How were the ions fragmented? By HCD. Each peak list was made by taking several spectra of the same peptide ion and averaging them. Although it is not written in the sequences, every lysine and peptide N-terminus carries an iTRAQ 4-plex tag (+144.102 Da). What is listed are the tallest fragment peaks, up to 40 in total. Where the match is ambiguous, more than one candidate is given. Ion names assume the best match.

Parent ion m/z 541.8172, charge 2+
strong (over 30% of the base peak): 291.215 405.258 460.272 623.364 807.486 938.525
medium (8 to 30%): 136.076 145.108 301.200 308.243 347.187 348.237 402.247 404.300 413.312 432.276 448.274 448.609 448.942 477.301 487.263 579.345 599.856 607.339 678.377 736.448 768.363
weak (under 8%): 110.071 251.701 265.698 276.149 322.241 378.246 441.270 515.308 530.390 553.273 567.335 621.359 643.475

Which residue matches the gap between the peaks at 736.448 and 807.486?
Here the gap is 71.038, a match for alanine (A) with its residue mass of 71.037.

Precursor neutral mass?
First m/z − 1.00728, then × 2: 1081.620 Da.

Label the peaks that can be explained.
291.215 is y1 +K; 348.237 is y2 +G; 405.258 is y3 +G; 623.364 is y5 +FA; 736.448 is y6 +L; 807.486 is y7 +A; 276.149 is b1 +M; 347.187 is b2 +A; 460.272 is b3 +L; 607.339 is b4 +F; 678.377 is b5 +A; 432.276 is a3; 579.345 is a4; 145.108 is whole tag

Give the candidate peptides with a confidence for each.
MALFAGGK (99%)

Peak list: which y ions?
y1, y2, y3, y5, y6 and y7.

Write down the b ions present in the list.
b1, b2, b3, b4 and b5.

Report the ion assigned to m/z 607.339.
m/z: 607.339 | Ion: b4 | Description: the first 4 residues (MALF), charge 1+